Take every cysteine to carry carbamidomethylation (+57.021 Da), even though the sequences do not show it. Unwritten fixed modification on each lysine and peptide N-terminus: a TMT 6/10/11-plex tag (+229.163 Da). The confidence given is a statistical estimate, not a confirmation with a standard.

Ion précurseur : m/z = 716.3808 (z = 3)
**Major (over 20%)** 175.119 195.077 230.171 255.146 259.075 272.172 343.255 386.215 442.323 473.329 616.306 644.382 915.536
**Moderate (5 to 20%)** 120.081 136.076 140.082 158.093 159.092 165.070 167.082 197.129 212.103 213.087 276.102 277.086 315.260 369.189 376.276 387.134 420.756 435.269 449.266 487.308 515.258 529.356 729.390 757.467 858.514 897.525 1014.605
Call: IVSDLTGVEM[+15.9949]QLTENPR
P(correct): 99%
PTMs: oxidation on M10; Chemical formula: C88[13C]4H156N23[15N]O32S; Precursor error: +2.9 ppm; Share of listed intensity explained: 77%; Protein match: Sulfolipid biosynthesis protein (SQD1, R1D6P9); Residues: 371-387; Measured neutral mass: 2146.121 Da; Residues the ladder does not order: E9-Q11
Peak identities:
y1-17	158.093
y1	175.119
internal-NP	212.103
tag ion	230.171
y2-17	255.146
internal-EM[+15.9949]-18	259.075
y2	272.172
internal-M[+15.9949]Q	276.102
internal-EM[+15.9949]	277.086
a1	315.260
b1	343.255
y3-17	369.189
y3	386.215
b2	442.323
y4	515.258
b3	529.356
y5	616.306
b4	644.382
y6	729.390
b5	757.467
b6	858.514
b7-18	897.525
b7	915.536
b8	1014.605

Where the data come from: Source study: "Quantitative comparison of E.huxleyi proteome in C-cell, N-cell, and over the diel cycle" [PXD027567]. The sample analysed here came from Emiliania huxleyi. Digestion enzyme: trypsin. Fragmentation: HCD; instrument: Q Exactive HF.